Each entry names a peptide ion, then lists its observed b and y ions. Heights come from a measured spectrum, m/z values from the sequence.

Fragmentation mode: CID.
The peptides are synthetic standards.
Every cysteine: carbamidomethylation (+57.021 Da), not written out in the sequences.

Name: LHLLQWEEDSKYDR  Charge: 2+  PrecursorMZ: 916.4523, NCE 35
791.381	1.00 y12²⁺
791.456	1.00 b6
1227.528	0.93 y9
668.336	0.81 y5
364.234	0.62 b3
1041.448	0.52 y8
1468.670	0.51 y11
1355.586	0.41 y10
1164.568	0.38 b9
1581.754	0.33 y12
605.377	0.27 b5
783.363	0.26 y6
1657.786	0.17 b13
453.209	0.15 y3
1049.542	0.15 b8
477.318	0.14 b4
1379.695	0.09 b11
581.304	0.08 y4
678.297	0.08 y10²⁺
1251.600	0.05 b10
734.839	0.05 y11²⁺
920.499	0.03 b7
290.146	0.02 y2
771.883	0.02 b12²⁺
1542.759	0.02 b12
829.396	0.02 b13²⁺
614.267	0.01 y9²⁺
521.228	0.01 y8²⁺
690.351	0.01 b11²⁺
525.274	0.01 b8²⁺
456.707	0.01 y7²⁺
626.304	0.01 b10²⁺
1718.813	0.01 y13

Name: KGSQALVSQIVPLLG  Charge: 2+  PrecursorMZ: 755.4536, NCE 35
1111.647	1.00 b11
717.938	0.87 b14²⁺
399.260	0.45 y4
661.396	0.27 b13²⁺
684.404	0.11 b7
1012.579	0.09 b10
556.327	0.06 b11²⁺
498.329	0.06 y5
604.854	0.05 b12²⁺
826.503	0.05 y8
585.336	0.04 b6
611.413	0.04 y6
899.495	0.02 b9
1321.784	0.02 b13
925.572	0.02 y9
506.793	0.01 b10²⁺
1038.656	0.01 y10
771.436	0.01 b8
739.471	0.01 y7
302.207	0.01 y3
472.251	0.01 b5
401.214	0.01 b4
1109.693	0.01 y11
1237.751	0.01 y12
450.251	0.01 b9²⁺
386.222	0.01 b8²⁺
273.156	0.01 b3
1208.700	0.01 b12
1324.783	0.01 y13
1381.805	0.01 y14

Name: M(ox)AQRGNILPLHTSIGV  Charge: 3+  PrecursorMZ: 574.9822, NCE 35
823.467	1.00 y8
450.740	0.59 b8²⁺
774.919	0.54 b14²⁺
394.198	0.49 b7²⁺
803.430	0.33 b15²⁺
412.237	0.25 y8²⁺
787.388	0.21 b7
788.452	0.11 y15²⁺
900.472	0.09 b8
936.551	0.08 y9
468.779	0.08 y9²⁺
674.304	0.06 b6
718.377	0.06 b13²⁺
337.656	0.05 b6²⁺
175.108	0.03 y2
525.321	0.03 y10²⁺
288.192	0.02 y3
752.933	0.02 y14²⁺
503.239	0.02 b4
499.266	0.02 b9²⁺
375.224	0.02 y4
624.338	0.02 b11²⁺
476.271	0.02 y5
726.414	0.01 y7
613.330	0.01 y6
347.138	0.01 b3
219.080	0.01 b2
1049.635	0.01 y10
582.343	0.01 y11²⁺
307.169	0.01 y6²⁺
252.123	0.01 b4²⁺
997.525	0.01 b9

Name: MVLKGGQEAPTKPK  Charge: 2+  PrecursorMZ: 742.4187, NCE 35
1012.542	1.00 y10
627.364	0.53 y12²⁺
570.361	0.50 y5
570.822	0.50 y11²⁺
1240.672	0.49 b12
914.476	0.31 b9
641.398	0.29 y6
955.521	0.16 y9
244.166	0.16 y2
843.439	0.15 b8
1140.637	0.14 y11
770.441	0.09 y7
1112.577	0.08 b11
714.397	0.08 b7
344.200	0.07 b3
898.499	0.07 y8
231.116	0.06 b2
1253.721	0.06 y12
676.898	0.06 y13²⁺
529.317	0.06 b5
1011.529	0.05 b10
472.295	0.04 b4
506.775	0.04 y10²⁺
586.338	0.03 b6
669.366	0.03 b13²⁺
372.261	0.03 y3
620.840	0.03 b12²⁺
473.308	0.02 y4
506.268	0.01 b10²⁺
556.792	0.01 b11²⁺
1337.725	0.01 b13
1352.790	0.01 y13
457.742	0.01 b9²⁺
422.223	0.01 b8²⁺
478.264	0.01 y9²⁺

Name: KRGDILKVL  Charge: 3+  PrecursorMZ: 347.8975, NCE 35
472.349	1.00 y4
455.795	0.79 b8²⁺
229.130	0.75 b4²⁺
293.220	0.62 y5²⁺
359.265	0.52 y3
585.433	0.51 y5
132.102	0.46 y1
457.252	0.42 b4
457.295	0.42 y8²⁺
406.261	0.42 b7²⁺
231.170	0.24 y2
236.678	0.22 y4²⁺
683.420	0.19 b6
285.672	0.15 b5²⁺
570.336	0.04 b5
379.245	0.01 y7²⁺
700.460	0.01 y6
757.482	0.01 y7
342.214	0.01 b6²⁺
342.225	0.01 b3
143.105	0.01 b2²⁺
350.734	0.01 y6²⁺
811.515	0.01 b7

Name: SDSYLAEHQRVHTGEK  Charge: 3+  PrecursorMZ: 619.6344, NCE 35
610.810	1.00 y10²⁺
827.918	0.56 y14²⁺
702.871	0.50 y12²⁺
646.329	0.42 y11²⁺
784.402	0.33 y13²⁺
546.289	0.30 y9²⁺
855.895	0.17 b15²⁺
566.246	0.15 b5
637.283	0.10 b6
571.283	0.06 y5
477.759	0.06 y8²⁺
594.276	0.05 b10²⁺
290.098	0.04 b3
826.453	0.04 y7
1091.570	0.03 y9
885.432	0.03 y15²⁺
434.225	0.03 y4
203.066	0.03 b2
712.339	0.03 b12²⁺
453.162	0.03 b4
670.352	0.03 y6
791.374	0.03 b14²⁺
335.680	0.02 y6²⁺
766.325	0.02 b7
516.225	0.02 b9²⁺
413.730	0.02 y7²⁺
903.384	0.02 b8
643.810	0.02 b11²⁺
762.863	0.02 b13²⁺
954.512	0.01 y8
452.196	0.01 b8²⁺
276.155	0.01 y2
286.145	0.01 y5²⁺
1031.443	0.01 b9
217.616	0.01 y4²⁺

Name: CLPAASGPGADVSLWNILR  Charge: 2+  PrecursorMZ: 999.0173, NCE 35
1484.786	1.00 y14
1340.732	0.90 y12
1397.754	0.88 y13
901.525	0.74 y7
515.330	0.73 y4
701.409	0.64 y5
1115.621	0.56 y9
513.249	0.41 b5
1096.509	0.29 b12
814.493	0.28 y6
600.281	0.28 b6
657.302	0.26 b7
882.414	0.26 b10
1186.658	0.21 y10
442.212	0.19 b4
811.377	0.17 b9
1555.823	0.17 y15
401.287	0.16 y3
1723.913	0.15 y17
1296.625	0.14 b14
1482.705	0.13 b15
371.175	0.13 b3
1183.541	0.09 b13
288.203	0.08 y2
1243.679	0.07 y11
742.896	0.06 y14²⁺
754.355	0.05 b8
699.380	0.04 y13²⁺
622.343	0.04 y11²⁺
1709.832	0.03 b17
1626.860	0.03 y16
1596.748	0.03 b16
558.314	0.02 y9²⁺
1822.916	0.01 b18
1836.997	0.01 y18
1000.594	0.01 y8

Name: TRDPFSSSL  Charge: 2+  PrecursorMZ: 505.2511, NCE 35
439.704	1.00 b8²⁺
791.368	0.95 b7
704.336	0.82 b6
617.304	0.82 b5
878.400	0.80 b8
219.134	0.56 y2
752.346	0.39 y7
373.183	0.31 b3
393.198	0.29 y4
306.166	0.25 y3
258.156	0.25 b2
637.319	0.17 y6
396.188	0.09 b7²⁺
352.672	0.07 b6²⁺
540.266	0.03 y5
470.236	0.01 b4
908.447	0.01 y8
309.156	0.01 b5²⁺
235.622	0.01 b4²⁺

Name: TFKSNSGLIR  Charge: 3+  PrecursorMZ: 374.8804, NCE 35
437.759	1.00 y8²⁺
288.203	0.51 y2
458.309	0.36 y4
511.293	0.32 y9²⁺
401.287	0.31 y3
249.123	0.17 b2
333.166	0.10 b6²⁺
289.650	0.09 b5²⁺
273.174	0.08 y5²⁺
722.347	0.06 b7
361.677	0.06 b7²⁺
175.119	0.06 y1
418.219	0.06 b8²⁺
201.147	0.05 y3²⁺
545.341	0.05 y5
578.293	0.05 b5
229.658	0.04 y4²⁺
746.416	0.02 y7
665.325	0.02 b6
144.605	0.01 y2²⁺
464.250	0.01 b4
835.431	0.01 b8
377.218	0.01 b3
659.383	0.01 y6
189.113	0.01 b3²⁺
874.510	0.01 y8
373.711	0.01 y7²⁺

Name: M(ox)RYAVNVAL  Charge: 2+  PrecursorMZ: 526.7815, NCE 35
461.234	1.00 b8²⁺
425.716	0.47 b7²⁺
850.424	0.20 b7
203.139	0.08 y2
637.313	0.06 b5
751.356	0.05 b6
453.264	0.04 y8²⁺
921.461	0.03 b8
416.250	0.03 y4
376.181	0.03 b6²⁺
538.244	0.01 b4
302.207	0.01 y3
515.319	0.01 y5
467.207	0.01 b3
749.419	0.01 y7
304.144	0.01 b2
586.356	0.01 y6
319.160	0.01 b5²⁺
905.520	0.01 y8